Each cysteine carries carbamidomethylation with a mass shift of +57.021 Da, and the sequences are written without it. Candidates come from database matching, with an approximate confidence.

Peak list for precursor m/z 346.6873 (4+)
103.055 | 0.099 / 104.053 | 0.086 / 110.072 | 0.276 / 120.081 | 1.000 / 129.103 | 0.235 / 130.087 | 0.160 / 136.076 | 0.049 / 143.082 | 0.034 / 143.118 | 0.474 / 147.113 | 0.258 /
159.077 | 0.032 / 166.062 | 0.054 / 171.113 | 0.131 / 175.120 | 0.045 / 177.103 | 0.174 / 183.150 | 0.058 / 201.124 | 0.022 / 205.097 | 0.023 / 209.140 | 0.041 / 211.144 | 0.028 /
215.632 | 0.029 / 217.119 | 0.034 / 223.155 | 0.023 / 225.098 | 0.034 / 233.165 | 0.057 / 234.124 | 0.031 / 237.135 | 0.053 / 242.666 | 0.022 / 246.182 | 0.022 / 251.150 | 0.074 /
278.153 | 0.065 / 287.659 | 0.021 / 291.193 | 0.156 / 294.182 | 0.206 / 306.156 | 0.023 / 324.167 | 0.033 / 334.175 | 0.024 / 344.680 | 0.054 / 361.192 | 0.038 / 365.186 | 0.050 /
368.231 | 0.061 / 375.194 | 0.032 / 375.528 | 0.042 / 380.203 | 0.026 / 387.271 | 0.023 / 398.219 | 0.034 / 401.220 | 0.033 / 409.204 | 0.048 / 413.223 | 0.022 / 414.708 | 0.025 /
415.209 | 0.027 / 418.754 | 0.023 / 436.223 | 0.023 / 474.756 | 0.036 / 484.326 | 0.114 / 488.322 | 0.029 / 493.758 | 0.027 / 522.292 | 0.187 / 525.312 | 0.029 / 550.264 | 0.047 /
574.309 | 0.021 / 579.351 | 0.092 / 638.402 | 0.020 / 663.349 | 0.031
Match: FIHVSHLNASMK (confident)
Elemental formula: C62H98N18O16S | Precursor error: +5.2 ppm | Share of listed intensity explained: 52% | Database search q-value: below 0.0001 | Protein: NADH dehydrogenase [ubiquinone] 1 alpha subcomplex subunit 9, mitochondrial (Ndufa9, Q9DC69) | Location: 164-175 | Measured neutral mass: 1382.720 Da | Order not shown by the fragments: F1-I2, V4-H6
Fragment assignments:
immonium F: 120.081
immonium H: 110.072
y1: 147.113
y1-H2O: 129.103
y1-NH3: 130.087
immonium M: 104.053
int IH: 251.150
y2: 278.153
a2: 233.165
int HV: 237.135
y3: 365.186
y5: 550.264
y10 3+ isotope: 375.528
int HV-CO: 209.140
b6 2+: 361.192
b8 2+: 474.756
int SH: 225.098
b3: 398.219
int HVS: 324.167
y10 3+: 375.194
int AS: 159.077
y6: 663.349
y9 2+: 493.758
y4: 436.223
int IH-CO: 223.155
int HVS-H2O: 306.156

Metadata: The sample comes from Mus musculus. The study tests a simple gas-curtain device (NanoBlow) that keeps contaminant ions out of the mass spectrometer inlet during nanoLC-MS. A mouse brain tryptic digest was injected repeatedly at two peptide loads to follow contaminant build-up and peptide identifications over many injections. Conditions of this sample: material: brain tryptic digest; dose: 100 ng peptide injected. Proteolysis: trypsin. Acquisition details: instrument Q Exactive, fragmentation HCD.